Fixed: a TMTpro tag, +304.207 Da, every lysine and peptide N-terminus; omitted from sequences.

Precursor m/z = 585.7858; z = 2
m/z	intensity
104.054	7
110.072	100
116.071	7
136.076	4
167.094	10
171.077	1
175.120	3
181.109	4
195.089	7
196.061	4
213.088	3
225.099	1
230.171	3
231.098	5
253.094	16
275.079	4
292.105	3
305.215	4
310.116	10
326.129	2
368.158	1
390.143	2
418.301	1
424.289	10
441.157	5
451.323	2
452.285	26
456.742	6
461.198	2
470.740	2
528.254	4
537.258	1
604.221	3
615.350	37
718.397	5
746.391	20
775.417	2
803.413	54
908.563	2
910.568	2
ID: FYMGHDP
Confidence: high, 99%
Calculated mass: 1169.5500 Da | Bonds covered: 6 of 6 | Species: Mus musculus
Annotated peaks: [(104.054, "immonium M"), (110.072, "immonium H"), (116.071, "y1"), (136.076, "immonium Y"), (167.094, "internal GH-CO"), (195.089, "internal GH"), (213.088, "y2-H2O"), (225.099, "internal HD-CO"), (231.098, "y2"), (253.094, "internal HD"), (305.215, "intact tag"), (310.116, "internal GHD"), (326.129, "internal MGH"), (368.158, "y3"), (424.289, "a1"), (441.157, "internal MGHD"), (452.285, "b1"), (470.740, "b5++"), (528.254, "b6++"), (615.350, "b2"), (718.397, "a3"), (746.391, "b3"), (775.417, "a4"), (803.413, "b4")]

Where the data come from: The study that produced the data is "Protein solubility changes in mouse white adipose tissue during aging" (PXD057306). Organism of origin: Mus musculus. The sample: run type: fraction series; material: white adipose tissue; fraction: basic pH reverse phase fraction 34. Peptides were produced with trypsin as the protease. Tandem mass spectra were obtained on Q Exactive HF by means of HCD fragmentation.